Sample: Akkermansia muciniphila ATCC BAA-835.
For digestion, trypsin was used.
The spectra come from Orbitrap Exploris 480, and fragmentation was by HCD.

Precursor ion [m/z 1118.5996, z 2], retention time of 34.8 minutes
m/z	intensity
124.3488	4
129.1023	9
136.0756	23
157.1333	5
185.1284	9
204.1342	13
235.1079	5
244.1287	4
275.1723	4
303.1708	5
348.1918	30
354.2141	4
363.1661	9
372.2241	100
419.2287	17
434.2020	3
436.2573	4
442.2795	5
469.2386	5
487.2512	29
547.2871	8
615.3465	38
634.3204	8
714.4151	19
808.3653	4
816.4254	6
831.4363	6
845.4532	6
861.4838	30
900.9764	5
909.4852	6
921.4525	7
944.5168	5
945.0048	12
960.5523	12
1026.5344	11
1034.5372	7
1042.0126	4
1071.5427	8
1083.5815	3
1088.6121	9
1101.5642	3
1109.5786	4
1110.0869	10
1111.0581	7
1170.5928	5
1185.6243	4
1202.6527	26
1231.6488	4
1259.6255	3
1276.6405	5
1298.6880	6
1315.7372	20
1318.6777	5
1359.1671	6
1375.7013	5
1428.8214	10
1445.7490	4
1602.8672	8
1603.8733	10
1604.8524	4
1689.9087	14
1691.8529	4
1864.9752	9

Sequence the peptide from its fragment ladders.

Precursor at m/z 1118.5996 and 2+, hence neutral mass 2235.185 Da.

From a start of water plus a proton (19.018), the y ions read from the C-terminal end:
y2 204.1342: +185.1164 = possibly G + K (order not shown)
y3 275.1723: +71.0381 = A
y4 372.2241: +97.0518 = P
y5 487.2512: +115.0271 = D
y6 615.3465: +128.0953 = K
y7 714.4151: +99.0686 = V
y8 861.4838: +147.0687 = F
y9 960.5523: +99.0685 = V
y10 1088.6121: +128.0598 = Q
y11 1202.6527: +114.0406 = N
y12 1315.7372: +113.0845 = L/I
y13 1428.8214: +113.0842 = L/I
y 1602.8672: +174.0458 = possibly A + C, or S + S (order not shown)
y 1689.9087: +87.0415 = S
How far from the last y ion to MH+? 546.28 = residues left unassigned

b ions in order from the N-terminus, measured from a proton (1.007):
b2 185.1284: +184.1211 = possibly A + L/I (order not shown)
b3 348.1918: +163.0634 = Y
b4 419.2287: +71.0369 = A
b5 547.2871: +128.0584 = Q
b6 634.3204: +87.0333 = S
b 808.3653: +174.0449 = possibly A + C, or S + S (order not shown)
b 921.4525: +113.0872 = L/I
b 1034.5372: +113.0847 = L/I
b 1276.6405: +242.1033 = possibly N + Q (order not shown)
b 1375.7013: +99.0608 = V
b 1864.9752: +489.2739 = residues left unassigned

From these steps alone: <184.1211>YAQS<174.0449>LLNQVFVKDPA<185.1164>. L stands for leucine or isoleucine, which have the same mass.

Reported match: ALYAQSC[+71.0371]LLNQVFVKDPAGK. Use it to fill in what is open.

AL weighs 184.121, for the gap of 184.1211.
C[+71.0371] weighs 174.046, for the gap of 174.0449.
GK weighs 185.116, for the gap of 185.1164.
The peptide's calculated mass is 2235.172 Da.

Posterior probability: 90%
Peak assignments:
| m/z | ion |
|---|---|
| 372.2241 | y4 |
| 615.3465 | y6 |
| 348.1918 | b3 |
| 861.4838 | y8 |
| 487.2512 | y5 |
| 1202.6527 | y11 |
| 136.0756 | Imm-Y |
| 1315.7372 | y12 |
| 714.4151 | y7 |
| 419.2287 | b4 |
| 1689.9087 | y15 |
| 204.1342 | y2 |
| 945.0048 | y17++ |
| 960.5523 | y9 |
| 1026.5344 | y18++ |
| 1428.8214 | y13 |
| 1110.0869 | parent-NH3++ |
| 1603.8733 | y14 13C |
| 1088.6121 | y10 |
| 129.1023 | y1-H2O |
| 1864.9752 | b16 |
| 185.1284 | b2 |
| 363.1661 | int YAQ |
| 1602.8672 | y14 |
| 547.2871 | b5 |
| 634.3204 | b6 |
| 921.4525 | b8 |
| 1034.5372 | b9 |
| 909.4852 | y16++ |
| 845.4532 | y15++ |
| 1276.6405 | b11 |
| 157.1333 | a2 |
| 235.1079 | int YA |
| 900.9764 | y16-NH3++ |
| 469.2386 | y5-H2O |
| 1375.7013 | b12 |
| 808.3653 | b7 |
| 1109.5786 | parent-H2O++ |
| 1185.6243 | y11-NH3 |
| 275.1723 | y3 |
| 354.2141 | y4-H2O |
| 244.1287 | int KD |